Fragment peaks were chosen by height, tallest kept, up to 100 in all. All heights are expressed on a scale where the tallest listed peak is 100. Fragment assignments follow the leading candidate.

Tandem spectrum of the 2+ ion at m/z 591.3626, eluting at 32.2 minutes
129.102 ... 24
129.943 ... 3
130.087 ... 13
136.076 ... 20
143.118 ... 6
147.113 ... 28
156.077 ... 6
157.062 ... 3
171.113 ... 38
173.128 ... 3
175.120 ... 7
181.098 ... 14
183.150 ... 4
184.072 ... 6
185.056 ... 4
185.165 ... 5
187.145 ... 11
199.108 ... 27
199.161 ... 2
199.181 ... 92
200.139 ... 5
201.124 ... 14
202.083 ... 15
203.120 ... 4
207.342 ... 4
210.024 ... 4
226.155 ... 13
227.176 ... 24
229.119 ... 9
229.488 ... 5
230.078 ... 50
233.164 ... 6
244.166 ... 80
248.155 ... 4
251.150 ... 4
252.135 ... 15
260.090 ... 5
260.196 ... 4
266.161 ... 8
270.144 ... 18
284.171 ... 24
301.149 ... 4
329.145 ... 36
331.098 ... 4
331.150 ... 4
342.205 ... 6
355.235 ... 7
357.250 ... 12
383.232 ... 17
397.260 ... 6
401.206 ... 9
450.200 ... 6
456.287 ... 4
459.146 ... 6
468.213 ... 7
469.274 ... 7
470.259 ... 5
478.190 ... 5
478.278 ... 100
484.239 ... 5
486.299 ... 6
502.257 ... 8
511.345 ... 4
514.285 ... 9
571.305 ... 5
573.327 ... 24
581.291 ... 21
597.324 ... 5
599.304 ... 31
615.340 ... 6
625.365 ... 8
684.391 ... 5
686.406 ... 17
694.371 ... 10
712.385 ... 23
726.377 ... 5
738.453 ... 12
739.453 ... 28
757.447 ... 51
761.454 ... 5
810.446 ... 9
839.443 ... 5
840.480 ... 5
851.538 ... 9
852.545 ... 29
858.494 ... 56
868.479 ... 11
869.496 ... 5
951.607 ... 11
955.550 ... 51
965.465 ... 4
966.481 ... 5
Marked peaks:
- 147.113: y1+
- 244.166: y2+
- 357.250: y3+
- 486.299: y4+
- 573.327: y5+
- 686.406: y6+
- 757.447: y7+
- 858.494: y8+
- 955.550: y9+
- 478.278: y9++
- 227.176: b2+
- 129.102: y1-H2O+
- 130.087: y1-NH3+
- 226.155: y2-H2O+
- 840.480: y8-H2O+
- 199.181: a2+
- 171.113: int PT-CO
- 173.128: int IS-CO
- 181.098: int PT-H2O
- 199.108: int PT
- 201.124: int IS
- 252.135: int PTA-H2O
- 270.144: int PTA
- 383.232: int LPTA
- 401.206: int AISE
- 470.259: int PTAIS
- 599.304: int PTAISE
Rank 1: LLPTAISEIPK (prob. 0.99)
Molecular formula: C55H96N12O16
Monoisotopic mass: 1180.7067 Da
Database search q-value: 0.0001
Residues the ladder does not order: none
Probably co-isolated: NDVILDIIHK, 2+, precursor 590.34. Ions: b2+ 230.078, y2+ 284.171, b3+ 329.145, y3+ 397.260, y5+ 625.365, y6+ 738.453, y7+ 851.538

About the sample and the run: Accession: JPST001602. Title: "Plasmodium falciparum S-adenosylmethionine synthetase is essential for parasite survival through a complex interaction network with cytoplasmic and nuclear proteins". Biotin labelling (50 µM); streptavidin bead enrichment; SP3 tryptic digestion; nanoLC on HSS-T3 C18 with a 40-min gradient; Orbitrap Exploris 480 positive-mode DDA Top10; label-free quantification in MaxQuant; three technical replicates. Conditions of this sample: organism: Plasmodium falciparum; strain: NF54; extract: streptavidin pull-down of biotinylated proteins; method: nanoLC-MS/MS Orbitrap Exploris 480 DDA positive mode. Proteins were cut into peptides with trypsin. How were the ions fragmented? By HCD.